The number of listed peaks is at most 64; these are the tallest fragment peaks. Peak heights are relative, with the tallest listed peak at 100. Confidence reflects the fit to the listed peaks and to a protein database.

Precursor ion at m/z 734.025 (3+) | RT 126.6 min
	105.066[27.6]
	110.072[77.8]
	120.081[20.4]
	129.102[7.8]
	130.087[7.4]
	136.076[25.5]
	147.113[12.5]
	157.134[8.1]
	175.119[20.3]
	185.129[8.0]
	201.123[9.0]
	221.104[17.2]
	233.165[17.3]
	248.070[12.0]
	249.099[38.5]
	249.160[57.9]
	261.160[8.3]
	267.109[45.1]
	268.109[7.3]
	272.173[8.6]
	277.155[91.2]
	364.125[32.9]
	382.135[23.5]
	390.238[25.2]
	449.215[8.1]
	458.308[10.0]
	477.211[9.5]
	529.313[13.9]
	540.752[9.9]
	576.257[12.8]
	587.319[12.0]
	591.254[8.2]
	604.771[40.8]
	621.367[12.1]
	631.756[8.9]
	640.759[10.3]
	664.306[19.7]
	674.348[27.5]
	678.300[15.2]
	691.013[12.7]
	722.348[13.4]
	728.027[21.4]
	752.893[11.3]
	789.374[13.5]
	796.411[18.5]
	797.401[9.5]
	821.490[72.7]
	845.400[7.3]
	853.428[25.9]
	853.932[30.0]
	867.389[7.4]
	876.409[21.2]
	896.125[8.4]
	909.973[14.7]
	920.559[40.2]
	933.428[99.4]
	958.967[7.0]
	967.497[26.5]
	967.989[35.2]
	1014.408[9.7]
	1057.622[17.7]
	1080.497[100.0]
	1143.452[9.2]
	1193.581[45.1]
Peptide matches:
  EHDLNSSSDSAHVSLYGLLR (prob. 0.99)
Modified residues: none | Formula: C93H146N28O34 | Explained intensity: 43% | Bond coverage: 12 of 19 | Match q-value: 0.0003 | Protein: Oxysterol-binding protein (OSBPL8, A0A8V0YMJ1) | Species: Gallus gallus | Precursor neutral mass: 2199.053 Da | Order not fixed by the main ion series: S7-A11, S14-L15, G17-L19
Peak assignments: y1 at 175.119 | y4 at 458.308 | y5 at 621.367 | y7 at 821.490 | y8 at 920.559 | y9 at 1057.622 | y9^2 at 529.313 | y14^2 at 752.893 | y15^2 at 796.411 | y16^2 at 853.428 | y17^2 at 909.973 | y18^2 at 967.497 | y19^3 at 691.013 | b2 at 267.109 | b3 at 382.135 | b11 at 1143.452 | b12^2 at 640.759 | y18-NH3^2 at 958.967 | b2-H2O at 249.099 | b3-H2O at 364.125 | b4-H2O at 477.211 | b5-H2O at 591.254 | b12-H2O^2 at 631.756 | precursor-H2O^3 at 728.027 | imm(H) at 110.072 | imm(Y) at 136.076 | y16^2 iso1 at 853.932

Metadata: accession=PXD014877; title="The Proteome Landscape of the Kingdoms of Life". Sample conditions: organism: Gallus gallus; fraction: high-pH fraction 7. enzyme=trypsin. Measured on Q Exactive (HCD).